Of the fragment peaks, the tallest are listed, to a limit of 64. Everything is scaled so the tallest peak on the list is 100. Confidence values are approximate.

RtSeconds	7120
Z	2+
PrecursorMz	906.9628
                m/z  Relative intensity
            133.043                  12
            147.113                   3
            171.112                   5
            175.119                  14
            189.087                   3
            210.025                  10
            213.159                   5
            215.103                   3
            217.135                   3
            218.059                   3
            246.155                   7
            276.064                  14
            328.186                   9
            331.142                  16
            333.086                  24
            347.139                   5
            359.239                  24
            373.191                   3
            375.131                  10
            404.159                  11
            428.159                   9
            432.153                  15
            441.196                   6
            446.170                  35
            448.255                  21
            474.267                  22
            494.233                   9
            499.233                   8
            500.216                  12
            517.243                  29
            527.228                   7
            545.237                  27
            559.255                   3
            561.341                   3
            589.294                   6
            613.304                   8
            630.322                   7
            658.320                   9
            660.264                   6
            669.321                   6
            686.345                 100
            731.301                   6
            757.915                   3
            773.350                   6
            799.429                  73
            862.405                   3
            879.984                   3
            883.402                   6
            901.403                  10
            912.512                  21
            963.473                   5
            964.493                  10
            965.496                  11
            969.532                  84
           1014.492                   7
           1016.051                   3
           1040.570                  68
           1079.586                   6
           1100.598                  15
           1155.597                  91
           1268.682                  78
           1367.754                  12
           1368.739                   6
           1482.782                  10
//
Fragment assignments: 175.119 (y1) | 246.155 (y2) | 359.239 (y3) | 474.267 (y4) | 589.294 (y5) | 686.345 (y6) | 799.429 (y7) | 912.512 (y8) | 969.532 (y9) | 1040.570 (y10) | 1155.597 (y11) | 1268.682 (y12) | 1367.754 (y13) | 1482.782 (y14) | 171.112 (b2) | 331.142 (b3) | 446.170 (b4) | 545.237 (b5) | 658.320 (b6) | 773.350 (b7) | 901.403 (b9) | 1014.492 (b10) | 669.321 (y6-NH3) | 428.159 (b4-H2O) | 527.228 (b5-H2O) | 883.402 (b9-H2O) | 517.243 (a5) | 630.322 (a6) | 213.159 (int(VL)) | 215.103 (int(DV)) | 218.059 (int(GC(+57.02))) | 276.064 (int(C(+57.02)D)) | 328.186 (int(DVL)) | 333.086 (int(GC(+57.02)D)) | 375.131 (int(C(+57.02)DV)) | 432.153 (int(GC(+57.02)DV)) | 441.196 (int(LPDD)) | 133.043 (immonium C(cam))
Top hit: LGC(+57.02)DVLDAGILPDDLAR (99%)
Mods: carbamidomethylation on C3
Molecular formula: C77H129N21O27S
Calculated monoisotopic mass: 1811.9087 Da
Mass error: +1.3 ppm
Intensity explained: 83%
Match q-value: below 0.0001
Source protein: Molybdopterin molybdenumtransferase (moeA2, Q9HZH8)
Taxon: Pseudomonas aeruginosa
Neutral mass: 1811.911 Da
Order not fixed by the main ion series: L1-G2

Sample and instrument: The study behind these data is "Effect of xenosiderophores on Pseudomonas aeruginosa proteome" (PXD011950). The sample was obtained from Pseudomonas aeruginosa PAO1. The study asks how Pseudomonas aeruginosa changes its proteome when it senses siderophores made by other microbes (xenosiderophores). PAO1 was grown under iron starvation with or without different xenosiderophores, and cell lysates were analysed by shotgun proteomics in biological triplicates. Conditions of this sample: strain: PAO1; material: cell lysate; medium: iron-starvation medium. Digestion: trypsin. Run on Q Exactive.